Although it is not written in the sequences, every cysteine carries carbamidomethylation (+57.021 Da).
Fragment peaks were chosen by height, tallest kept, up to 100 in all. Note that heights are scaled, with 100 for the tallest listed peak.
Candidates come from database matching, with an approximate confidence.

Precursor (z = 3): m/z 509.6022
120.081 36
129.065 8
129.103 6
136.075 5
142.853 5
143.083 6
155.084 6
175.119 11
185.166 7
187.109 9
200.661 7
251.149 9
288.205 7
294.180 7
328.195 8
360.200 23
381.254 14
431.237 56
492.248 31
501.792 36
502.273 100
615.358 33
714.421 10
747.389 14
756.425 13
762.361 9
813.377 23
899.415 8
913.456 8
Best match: AGAGVDNIDVIAAGQR, very likely, 90%
PTMs: none
Chemical formula: C63H107N21O23
Calculated mass: 1525.7849 Da
Precursor error: -0.1 ppm
Explained intensity: 52%
Backbone bonds with an ion: 7 of 15
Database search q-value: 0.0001
Protein match: D-3-phosphoglycerate dehydrogenase (LOC113496177, A0A7E5VS83)
Protein positions: 75-90
Protein's organism: Trichoplusia ni
Precursor neutral mass: 1525.785 Da
Residues whose order the peaks leave open: A1-G2, A3-D9, G14-Q15
Assigned peaks: 175.119 y1 | 360.200 y3 | 431.237 y4 | 502.273 y5 | 615.358 y6 | 714.421 y7 | 129.065 b2 | 813.377 b9 | 143.083 int AA

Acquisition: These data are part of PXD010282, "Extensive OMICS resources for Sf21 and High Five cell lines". The study's record names Spodoptera frugiperda and Trichoplusia ni. Peptides were generated by digestion with trypsin. Multiply charged fragments may be listed at their singly charged m/z, since the data were charge-deconvoluted.